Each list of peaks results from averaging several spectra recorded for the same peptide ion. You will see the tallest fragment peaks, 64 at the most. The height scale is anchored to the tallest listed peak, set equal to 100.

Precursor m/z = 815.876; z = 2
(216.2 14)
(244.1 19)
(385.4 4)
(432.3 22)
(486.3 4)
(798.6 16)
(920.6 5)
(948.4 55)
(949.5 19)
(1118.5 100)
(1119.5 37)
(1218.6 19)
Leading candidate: VAGWVGLGDGDGDEGAR - low, 60%
Fragment annotation: 1118.5 is y12 | 948.4 is y10 | 1119.5 is y12 M+1 | 432.3 is y4 | 949.5 is y10 M+1

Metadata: organism=Zea mays. The fragments were produced by HCD. The fragment scans are low resolution (about ±0.5 m/z).